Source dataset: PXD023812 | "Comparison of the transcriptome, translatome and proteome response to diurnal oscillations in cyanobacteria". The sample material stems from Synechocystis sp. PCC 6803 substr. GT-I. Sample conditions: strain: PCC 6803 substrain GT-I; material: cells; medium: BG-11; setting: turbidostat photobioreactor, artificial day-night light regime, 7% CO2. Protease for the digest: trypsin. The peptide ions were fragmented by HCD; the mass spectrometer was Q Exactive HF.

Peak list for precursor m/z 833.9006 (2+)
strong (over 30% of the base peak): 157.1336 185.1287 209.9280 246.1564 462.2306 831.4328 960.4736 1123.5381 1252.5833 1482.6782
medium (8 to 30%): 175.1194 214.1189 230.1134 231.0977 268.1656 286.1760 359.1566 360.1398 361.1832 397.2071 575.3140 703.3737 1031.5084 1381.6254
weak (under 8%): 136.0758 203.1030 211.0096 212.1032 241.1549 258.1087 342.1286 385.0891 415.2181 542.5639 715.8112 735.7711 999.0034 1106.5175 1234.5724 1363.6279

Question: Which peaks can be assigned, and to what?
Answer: 175.12 (y1); 246.16 (y2); 361.18 (y3); 462.23 (y4); 575.31 (y5); 703.37 (y6); 831.43 (y7); 960.47 (y8); 1123.54 (y9); 1252.58 (y10); 1381.63 (y11); 1482.68 (y12); 185.13 (b2); 286.18 (b3); 415.22 (b4); 1106.52 (y9-17); 1234.57 (y10-18); 268.17 (b3-18); 397.21 (b4-18); 157.13 (a2); 203.10 (int. TQ(deam)-28); 230.11 (int. EQ-28); 231.10 (int. TQ(deam)); 258.11 (int. EQ); 342.13 (int. TQ(deam)E-18); 360.14 (int. TQ(deam)E); 136.08 (Imm-Y)

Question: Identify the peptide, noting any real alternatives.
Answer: AITQ(deam)EYEQQITDAR
Posterior probability: 0.99

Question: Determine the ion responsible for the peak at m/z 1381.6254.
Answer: The peak at m/z 1381.6254 is the ion y11, which here means the last 11 residues (QEYEQQITDAR), charge 1+.

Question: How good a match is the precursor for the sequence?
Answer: The calculated m/z is 833.8996, so the error is +1.2 ppm.

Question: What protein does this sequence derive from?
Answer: ATP synthase subunit b' (atpF2, P27183), residues 57 to 70.